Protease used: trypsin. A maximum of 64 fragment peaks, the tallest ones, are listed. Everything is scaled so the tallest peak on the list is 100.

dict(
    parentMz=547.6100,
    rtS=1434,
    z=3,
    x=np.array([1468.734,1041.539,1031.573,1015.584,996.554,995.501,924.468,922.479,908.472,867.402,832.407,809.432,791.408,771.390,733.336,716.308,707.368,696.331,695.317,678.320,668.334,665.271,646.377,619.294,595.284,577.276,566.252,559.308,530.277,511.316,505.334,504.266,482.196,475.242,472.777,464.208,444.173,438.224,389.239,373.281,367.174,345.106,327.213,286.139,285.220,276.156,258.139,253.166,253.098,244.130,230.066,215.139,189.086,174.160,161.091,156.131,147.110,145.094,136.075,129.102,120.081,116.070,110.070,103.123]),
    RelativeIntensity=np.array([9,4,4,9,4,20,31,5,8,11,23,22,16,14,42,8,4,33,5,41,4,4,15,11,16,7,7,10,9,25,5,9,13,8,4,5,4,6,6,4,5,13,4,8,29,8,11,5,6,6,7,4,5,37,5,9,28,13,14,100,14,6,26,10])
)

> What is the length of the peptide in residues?
Its length is 15 residues.

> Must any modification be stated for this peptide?
No, none to report.

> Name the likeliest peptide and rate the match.
TGAHDLTIVNDDLEK - secure, 99%

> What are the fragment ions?
imm H = 110.07; y1-H2O+ = 129.10; y1+ = 147.11; y2+ = 276.16; internal NDD = 345.11; b4+ = 367.17; y3+ = 389.24; internal VNDD = 444.17; b5+ = 482.20; y4+ = 504.27; b6-H2O+ = 577.28; b6+ = 595.28; y5+ = 619.29; a7+ = 668.33; b7-H2O+ = 678.32; b7+ = 696.33; y6-NH3+ = 716.31; y6+ = 733.34; b8-H2O+ = 791.41; y7+ = 832.41; b9+ = 908.47
Probably mixed in: VADYSGELLK, 2+, precursor 547.79. Ions: b3+ = 286.14; y3+ = 373.28; y6+ = 646.38; y8+ = 924.47; y9+ = 995.50